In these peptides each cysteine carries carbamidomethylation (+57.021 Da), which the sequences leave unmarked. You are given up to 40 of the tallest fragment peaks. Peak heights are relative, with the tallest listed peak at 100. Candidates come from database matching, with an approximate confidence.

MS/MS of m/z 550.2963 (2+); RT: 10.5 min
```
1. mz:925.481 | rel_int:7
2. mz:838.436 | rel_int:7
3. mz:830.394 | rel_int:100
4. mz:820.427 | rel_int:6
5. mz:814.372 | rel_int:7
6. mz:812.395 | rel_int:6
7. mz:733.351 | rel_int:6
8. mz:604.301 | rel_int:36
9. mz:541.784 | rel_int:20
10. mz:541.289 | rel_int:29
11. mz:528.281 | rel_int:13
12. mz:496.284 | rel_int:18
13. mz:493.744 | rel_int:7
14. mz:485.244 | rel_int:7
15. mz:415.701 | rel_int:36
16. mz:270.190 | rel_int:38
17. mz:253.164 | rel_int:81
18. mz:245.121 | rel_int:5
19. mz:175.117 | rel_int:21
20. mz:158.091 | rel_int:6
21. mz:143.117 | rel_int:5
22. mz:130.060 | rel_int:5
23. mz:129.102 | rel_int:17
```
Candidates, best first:
  LRPEGPSTSR 99%
PTMs: none
Theoretical neutral mass: 1098.5782 Da
Mass error: -0.1 ppm
Bonds covered: 4 of 9
Residues the ladder does not order: L1-R2, P3-E4, G5-T8
What each peak is:
ion	m/z
y(8)	830.394
b(2)-NH3	253.164
b(2)	270.190
y(6)	604.301
y(8)²⁺	415.701
parent-H2O²⁺	541.289
y(1)	175.117
parent-NH3²⁺	541.784
b(4)	496.284
b(8)	838.436
b(8)-H2O	820.427
y(1)-NH3	158.091
y(2)-NH3	245.121

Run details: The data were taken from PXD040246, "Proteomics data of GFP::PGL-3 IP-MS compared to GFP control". The origin of the sample is Caenorhabditis elegans. Sample conditions: material: embryos; treatment: heat stress (26 °C); extract: GFP-Trap immunoprecipitation. The digestion used trypsin. The mass spectrometer used was Orbitrap Exploris 480, with HCD as the fragmentation method.